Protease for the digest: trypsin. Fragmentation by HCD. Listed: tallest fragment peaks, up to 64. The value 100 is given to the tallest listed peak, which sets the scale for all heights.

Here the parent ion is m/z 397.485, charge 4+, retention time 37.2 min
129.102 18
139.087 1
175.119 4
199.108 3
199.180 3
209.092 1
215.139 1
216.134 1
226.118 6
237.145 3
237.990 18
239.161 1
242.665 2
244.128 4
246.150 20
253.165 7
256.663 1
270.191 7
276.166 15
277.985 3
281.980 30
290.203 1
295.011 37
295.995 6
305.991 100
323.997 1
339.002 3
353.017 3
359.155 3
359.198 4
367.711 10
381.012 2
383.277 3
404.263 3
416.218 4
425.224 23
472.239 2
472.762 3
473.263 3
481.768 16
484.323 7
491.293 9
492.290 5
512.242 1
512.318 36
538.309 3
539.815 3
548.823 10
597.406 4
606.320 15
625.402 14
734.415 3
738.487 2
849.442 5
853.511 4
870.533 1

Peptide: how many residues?
13 amino acid residues.

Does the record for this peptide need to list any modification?
Negative.

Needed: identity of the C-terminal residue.
Arginine [R].

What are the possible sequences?
LRLEIIDKDSKTR [0.99]

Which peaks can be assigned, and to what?
175.12 → y1
216.13 → int. SK
237.15 → y4-H2O++
244.13 → int. DK
246.15 → y4++
253.17 → b2-NH3
256.66 → b4++
270.19 → b2
276.17 → y2
359.16 → int. DKD
359.20 → y6-NH3++
367.71 → y6++
383.28 → b3
404.26 → y3
416.22 → y7-H2O++
425.22 → y7++
472.24 → int. IDKD
472.76 → y8-H2O++
473.26 → y8-H2O++ iso1
481.77 → y8++
484.32 → a4
491.29 → y4
512.32 → b4
538.31 → y9++
539.82 → b9-H2O++
548.82 → b9++
597.41 → a5
606.32 → y5
625.40 → b5
734.42 → y6
738.49 → b6
849.44 → y7
853.51 → b7

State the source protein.
Mitochondrial disaggregase (CLPB, Q9H078), residues 678 to 690.